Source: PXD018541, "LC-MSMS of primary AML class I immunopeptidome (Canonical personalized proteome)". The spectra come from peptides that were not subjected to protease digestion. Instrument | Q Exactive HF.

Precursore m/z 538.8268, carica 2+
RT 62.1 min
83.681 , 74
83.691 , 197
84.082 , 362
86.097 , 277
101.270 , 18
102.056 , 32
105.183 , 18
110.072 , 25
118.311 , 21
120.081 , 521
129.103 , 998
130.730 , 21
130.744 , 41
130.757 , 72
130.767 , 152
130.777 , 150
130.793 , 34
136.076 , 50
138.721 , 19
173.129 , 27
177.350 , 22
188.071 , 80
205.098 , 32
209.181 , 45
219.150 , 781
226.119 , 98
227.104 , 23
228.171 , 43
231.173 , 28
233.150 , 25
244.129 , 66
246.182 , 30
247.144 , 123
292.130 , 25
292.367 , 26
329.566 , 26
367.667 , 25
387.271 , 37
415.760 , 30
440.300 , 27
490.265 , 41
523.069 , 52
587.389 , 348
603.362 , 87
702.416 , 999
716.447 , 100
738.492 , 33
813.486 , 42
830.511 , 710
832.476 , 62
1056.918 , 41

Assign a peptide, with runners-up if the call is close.
FVKDSIRLV
ID confidence: 99%

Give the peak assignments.
84.082 immonium K-NH3, 86.097 immonium L/I, 120.081 immonium F, 219.150 a2, 228.171 int. VK, 231.173 y2, 244.129 int. KD, 247.144 b2, 387.271 y3, 415.760 y7²⁺, 490.265 b4, 587.389 y5, 702.416 y6, 813.486 y7-NH3, 830.511 y7

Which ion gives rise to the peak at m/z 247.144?
That peak, m/z 247.144, is b2: the first 2 residues (FV), charge 1+.

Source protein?
Protein transport protein Sec61 subunit gamma (SEC61G, P60059), residues 14 to 22.

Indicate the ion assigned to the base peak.
Ion: y6. m/z: 702.416. Corresponds to the last 6 residues (DSIRLV), charge 1+.